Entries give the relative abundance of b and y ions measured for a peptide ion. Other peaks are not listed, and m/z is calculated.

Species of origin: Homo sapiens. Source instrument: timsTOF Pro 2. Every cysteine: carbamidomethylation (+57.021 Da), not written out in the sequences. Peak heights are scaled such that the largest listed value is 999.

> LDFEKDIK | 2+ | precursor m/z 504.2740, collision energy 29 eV
229.118, 275 b2 | 505.229, 224 b4 | 633.324, 127 b5 | 748.351, 130 b6 | 779.430, 628 y6
861.435, 214 b7 | 894.457, 999 y7

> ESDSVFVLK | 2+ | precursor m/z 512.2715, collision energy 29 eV
217.082, 733 b2 | 260.197, 566 y2 | 359.265, 420 y3 | 506.334, 919 y4 | 605.402, 699 y5
665.278, 153 b6 | 692.434, 999 y6 | 764.346, 360 b7 | 807.461, 453 y7 | 877.430, 260 b8
894.493, 446 y8

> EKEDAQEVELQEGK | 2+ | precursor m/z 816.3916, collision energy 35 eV
258.145, 560 b2 | 333.177, 999 y3 | 461.235, 609 y4 | 573.251, 280 b5 | 574.320, 634 y5
703.362, 597 y6 | 802.430, 341 y7 | 830.353, 292 b7 | 929.421, 865 b8 | 931.473, 487 y8
1058.464, 670 b9 | 1059.532, 512 y9 | 1374.638, 292 y12

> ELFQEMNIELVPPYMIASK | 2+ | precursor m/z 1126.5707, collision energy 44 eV
390.202, 70 b3 | 518.261, 204 b4 | 549.307, 194 y5 | 647.304, 160 b5 | 778.344, 74 b6
892.387, 124 b7 | 906.475, 999 y8 | 1005.471, 80 b8 | 1005.544, 180 y9 | 1118.628, 114 y10
1134.514, 147 b9 | 1247.598, 177 b10 | 1247.670, 170 y11 | 1346.666, 287 b11 | 1360.755, 107 y12
1474.797, 33 y13 | 1605.838, 77 y14

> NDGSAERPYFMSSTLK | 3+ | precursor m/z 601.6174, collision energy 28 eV
230.077, 131 b2 | 333.678, 30 y6 2+ | 361.245, 137 y3 | 448.277, 223 y4 | 535.309, 143 y5
537.270, 170 y9 2+ | 569.252, 244 b10 2+ | 615.321, 122 y10 2+ | 666.349, 202 y6 | 679.842, 392 y11 2+
715.361, 342 y12 2+ | 758.877, 214 y13 2+ | 787.388, 999 y14 2+ | 813.417, 137 y7 | 827.364, 250 b8
844.901, 315 y15 2+ | 976.481, 59 y8 | 990.428, 59 b9 | 1073.534, 187 y9

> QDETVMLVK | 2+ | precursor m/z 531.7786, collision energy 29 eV
244.093, 217 b2 | 246.181, 239 y2 | 359.265, 512 y3 | 373.135, 321 b3 | 474.183, 230 b4
490.306, 973 y4 | 573.251, 121 b5 | 589.374, 999 y5 | 690.422, 861 y6 | 704.292, 131 b6
817.376, 127 b7 | 819.464, 525 y7 | 916.444, 190 b8 | 934.491, 278 y8